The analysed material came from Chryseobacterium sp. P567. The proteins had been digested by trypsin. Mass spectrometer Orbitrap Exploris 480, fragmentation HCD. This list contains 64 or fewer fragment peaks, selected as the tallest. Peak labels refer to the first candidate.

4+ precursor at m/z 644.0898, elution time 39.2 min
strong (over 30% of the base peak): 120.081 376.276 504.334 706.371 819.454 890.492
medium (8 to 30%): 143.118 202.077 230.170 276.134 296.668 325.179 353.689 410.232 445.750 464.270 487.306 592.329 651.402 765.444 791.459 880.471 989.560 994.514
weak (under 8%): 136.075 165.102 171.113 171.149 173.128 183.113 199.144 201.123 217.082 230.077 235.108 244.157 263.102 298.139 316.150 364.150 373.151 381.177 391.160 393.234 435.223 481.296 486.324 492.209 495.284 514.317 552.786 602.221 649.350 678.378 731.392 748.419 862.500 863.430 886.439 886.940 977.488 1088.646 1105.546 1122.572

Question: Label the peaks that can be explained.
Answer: 376.276 [y1] | 504.334 [y2] | 651.402 [y3] | 765.444 [y4] | 880.471 [y5] | 994.514 [y6] | 1122.572 [y7] | 393.234 [b1] | 464.270 [b2] | 592.329 [b3] | 649.350 [b4] | 706.371 [b5] | 819.454 [b6] | 890.492 [b7] | 989.560 [b8] | 486.324 [y2-H2O] | 487.306 [y2-NH3] | 244.157 [y2-NH3²⁺] | 748.419 [y4-NH3] | 977.488 [y6-NH3] | 1105.546 [y7-NH3] | 552.786 [y7-H2O²⁺] | 678.378 [a5] | 791.459 [a6] | 862.500 [a7] | 143.118 [int(GL-CO)] | 171.113 [int(GL)] | 171.149 [int(VV-CO)] | 173.128 [int(VT-CO)] | 183.113 [int(VT-H2O)] | 199.144 [int(VV)] | 201.123 [int(VT)] | 217.082 [int(TD)] | 230.077 [int(ND)] | 235.108 [int(DF-CO)] | 263.102 [int(DF)] | 276.134 [int(FQ)] | 298.139 [int(VTD-H2O)] | 316.150 [int(VTD)] | 364.150 [int(TDF)] | 391.160 [int(DFQ)] | 492.209 [int(TDFQ)] | 120.081 [immonium F] | 136.075 [immonium Y] | 230.170 [whole tag]

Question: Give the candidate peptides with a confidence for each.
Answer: [+229.1629]-YAQGGLAVVTDFQNDNFQK[+229.1629]
Match probability: 99%
Next best: none